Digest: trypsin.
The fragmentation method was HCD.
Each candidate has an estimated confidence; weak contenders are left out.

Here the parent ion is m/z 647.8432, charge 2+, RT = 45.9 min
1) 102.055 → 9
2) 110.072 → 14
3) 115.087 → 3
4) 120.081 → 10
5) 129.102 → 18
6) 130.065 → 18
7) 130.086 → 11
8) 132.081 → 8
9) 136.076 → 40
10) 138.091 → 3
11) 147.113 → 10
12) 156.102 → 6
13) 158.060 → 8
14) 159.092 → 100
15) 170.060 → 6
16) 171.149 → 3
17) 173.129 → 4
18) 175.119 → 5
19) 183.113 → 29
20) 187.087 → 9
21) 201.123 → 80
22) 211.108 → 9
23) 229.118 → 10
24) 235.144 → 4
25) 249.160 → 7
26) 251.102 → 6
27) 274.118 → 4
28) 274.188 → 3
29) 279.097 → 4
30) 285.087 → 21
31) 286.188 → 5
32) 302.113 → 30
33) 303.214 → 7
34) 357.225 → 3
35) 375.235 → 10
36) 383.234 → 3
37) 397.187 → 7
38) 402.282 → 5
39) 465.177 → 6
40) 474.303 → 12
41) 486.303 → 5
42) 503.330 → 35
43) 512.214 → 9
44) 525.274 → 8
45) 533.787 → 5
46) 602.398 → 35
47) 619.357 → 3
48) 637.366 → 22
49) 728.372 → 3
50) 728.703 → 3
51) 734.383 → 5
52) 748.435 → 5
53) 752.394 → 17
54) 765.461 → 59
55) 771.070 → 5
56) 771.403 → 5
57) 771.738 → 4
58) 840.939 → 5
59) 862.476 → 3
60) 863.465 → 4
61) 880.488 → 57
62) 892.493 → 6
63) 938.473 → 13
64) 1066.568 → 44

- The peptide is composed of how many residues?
  The peptide has 10 residues.

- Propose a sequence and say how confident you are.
  EVWDYVTVRK
Estimated confidence: high, 99%

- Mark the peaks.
  102.06 is a1+, 129.10 is y1-H2O+, 130.09 is y1-NH3+, 136.08 is immonium Y, 147.11 is y1+, 159.09 is immonium W, 201.12 is a2+, 211.11 is b2-H2O+, 229.12 is b2+, 251.10 is DY-CO internal, 274.12 is WD-CO internal, 279.10 is DY internal, 286.19 is y2-NH3+, 302.11 is WD internal, 303.21 is y2+, 357.23 is TVR internal, 383.23 is y6++, 397.19 is b3-H2O+, 402.28 is y3+, 465.18 is WDY internal, 486.30 is y4-NH3+, 503.33 is y4+, 512.21 is b4-H2O+, 525.27 is y8-NH3++, 533.79 is y8++, 602.40 is y5+, 748.44 is y6-NH3+, 765.46 is y6+, 862.48 is y7-H2O+, 863.47 is y7-NH3+, 880.49 is y7+, 1066.57 is y8+

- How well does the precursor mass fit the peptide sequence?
  The expected m/z is 647.8431, making the error +0.1 ppm.